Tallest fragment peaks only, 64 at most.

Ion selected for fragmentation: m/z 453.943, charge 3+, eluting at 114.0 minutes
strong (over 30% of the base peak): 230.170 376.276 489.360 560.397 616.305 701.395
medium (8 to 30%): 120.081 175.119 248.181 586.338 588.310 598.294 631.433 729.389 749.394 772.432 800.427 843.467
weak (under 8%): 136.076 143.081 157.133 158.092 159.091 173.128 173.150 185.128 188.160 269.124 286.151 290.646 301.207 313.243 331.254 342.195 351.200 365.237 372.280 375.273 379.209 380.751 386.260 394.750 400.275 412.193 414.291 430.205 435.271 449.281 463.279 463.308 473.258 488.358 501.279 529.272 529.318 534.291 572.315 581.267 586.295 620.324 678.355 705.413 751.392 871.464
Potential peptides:
- ERSGVSLAALK(+229.16), firm, 99%
Modified residues: a TMT 6/10/11-plex tag on K11 | Calculated mass: 1358.8085 Da | Share of listed intensity explained: 72% | Cleavages seen: 8 of 10 | Order not fixed by the main ion series: E1-R2, S3-G4
Peaks accounted for:
mz,ion
143.081,internal-AA
157.133,internal-LA-CO
185.128,internal-LA
230.170,tag ion
269.124,b2-NH3
286.151,b2
376.276,y1
412.193,b4-H2O
430.205,b4
489.360,y2
501.279,a5
529.272,b5
560.397,y3
588.310,a6
598.294,b6-H2O
616.305,b6
631.433,y4
701.395,a7
729.389,b7
772.432,a8
800.427,b8
843.467,a9
871.464,b9

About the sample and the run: This sample is of Homo sapiens origin. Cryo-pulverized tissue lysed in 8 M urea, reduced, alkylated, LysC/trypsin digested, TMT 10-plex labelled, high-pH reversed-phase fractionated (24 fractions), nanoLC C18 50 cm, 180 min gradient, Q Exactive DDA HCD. Experimental condition: material: lung tissue; clinical group: never-smoker lung adenocarcinoma without EGFR or ALK alteration; extract: tryptic peptides, high-pH reversed-phase fraction, global proteome; fraction: 16. Protein digestion was performed with trypsin. Mass spectrometer Q Exactive, fragmentation HCD.